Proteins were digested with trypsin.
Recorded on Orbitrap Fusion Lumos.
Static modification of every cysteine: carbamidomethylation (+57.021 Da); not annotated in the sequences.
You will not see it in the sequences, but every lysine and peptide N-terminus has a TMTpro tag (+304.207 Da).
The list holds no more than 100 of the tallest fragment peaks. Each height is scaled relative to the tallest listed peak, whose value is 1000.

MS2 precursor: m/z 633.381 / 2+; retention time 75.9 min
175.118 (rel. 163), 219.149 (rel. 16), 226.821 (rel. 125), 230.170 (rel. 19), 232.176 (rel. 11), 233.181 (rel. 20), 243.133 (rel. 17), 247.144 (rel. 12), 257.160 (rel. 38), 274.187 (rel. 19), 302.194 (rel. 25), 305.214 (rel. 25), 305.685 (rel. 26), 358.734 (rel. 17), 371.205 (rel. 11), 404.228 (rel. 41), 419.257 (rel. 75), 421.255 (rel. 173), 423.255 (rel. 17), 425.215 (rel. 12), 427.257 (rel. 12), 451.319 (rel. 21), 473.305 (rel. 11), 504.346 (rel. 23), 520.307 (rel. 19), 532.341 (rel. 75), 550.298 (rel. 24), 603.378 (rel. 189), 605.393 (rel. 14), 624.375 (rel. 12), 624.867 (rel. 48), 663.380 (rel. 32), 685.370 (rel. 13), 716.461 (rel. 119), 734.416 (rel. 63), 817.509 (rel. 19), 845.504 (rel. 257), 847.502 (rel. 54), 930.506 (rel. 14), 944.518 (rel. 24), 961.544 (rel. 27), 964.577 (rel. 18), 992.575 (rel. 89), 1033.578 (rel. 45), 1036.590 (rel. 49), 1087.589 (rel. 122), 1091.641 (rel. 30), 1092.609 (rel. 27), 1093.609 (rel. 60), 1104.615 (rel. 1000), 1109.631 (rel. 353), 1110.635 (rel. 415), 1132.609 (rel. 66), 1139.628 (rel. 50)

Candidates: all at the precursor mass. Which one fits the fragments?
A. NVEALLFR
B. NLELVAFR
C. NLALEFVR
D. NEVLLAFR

NLALEFVR, candidate C. Tally of matched b and y ions: 4 for A, 6 for B, 14 for C and 4 for D.

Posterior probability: 99%
Labelled peaks: 175.118 is y(1); 257.160 is y(2)-17; 274.187 is y(2); 305.214 is intact tag; 404.228 is y(3)-17; 419.257 is b(1); 421.255 is y(3); 427.257 is LALE internal; 504.346 is a(2); 532.341 is b(2); 550.298 is y(4); 603.378 is b(3); 624.375 is parent-18^2; 624.867 is parent-17^2; 663.380 is y(5); 716.461 is b(4); 734.416 is y(6); 817.509 is a(5); 845.504 is b(5); 847.502 is y(7); 964.577 is a(6); 992.575 is b(6); 1091.641 is b(7)